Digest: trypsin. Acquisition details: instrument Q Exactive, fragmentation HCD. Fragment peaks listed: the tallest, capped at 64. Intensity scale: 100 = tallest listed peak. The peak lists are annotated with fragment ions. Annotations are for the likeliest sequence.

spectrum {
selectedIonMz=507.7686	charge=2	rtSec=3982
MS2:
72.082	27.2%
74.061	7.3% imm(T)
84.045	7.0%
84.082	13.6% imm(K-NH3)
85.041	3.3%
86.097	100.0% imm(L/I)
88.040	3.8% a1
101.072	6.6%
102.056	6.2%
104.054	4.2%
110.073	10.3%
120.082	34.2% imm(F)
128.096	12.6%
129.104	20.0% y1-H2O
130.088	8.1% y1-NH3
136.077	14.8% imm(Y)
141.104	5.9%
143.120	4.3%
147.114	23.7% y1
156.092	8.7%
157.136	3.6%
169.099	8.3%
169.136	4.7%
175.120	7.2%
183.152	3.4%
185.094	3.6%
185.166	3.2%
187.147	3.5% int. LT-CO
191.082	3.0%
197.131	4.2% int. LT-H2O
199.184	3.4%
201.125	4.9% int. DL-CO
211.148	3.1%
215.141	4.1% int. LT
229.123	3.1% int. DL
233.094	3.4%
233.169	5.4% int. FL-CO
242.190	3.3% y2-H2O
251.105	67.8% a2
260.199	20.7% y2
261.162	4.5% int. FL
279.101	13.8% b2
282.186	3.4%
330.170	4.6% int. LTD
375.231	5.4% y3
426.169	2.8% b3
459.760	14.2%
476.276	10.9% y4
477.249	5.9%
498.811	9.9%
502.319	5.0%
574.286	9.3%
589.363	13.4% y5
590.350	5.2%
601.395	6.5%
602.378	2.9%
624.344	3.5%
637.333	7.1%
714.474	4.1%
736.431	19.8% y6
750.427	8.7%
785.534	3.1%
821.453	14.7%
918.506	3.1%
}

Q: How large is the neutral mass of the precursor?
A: Take the m/z, subtract 1.00728, multiply what remains by 2, and you get 1013.523 Da.

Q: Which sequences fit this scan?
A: DYFLTDLK [secure]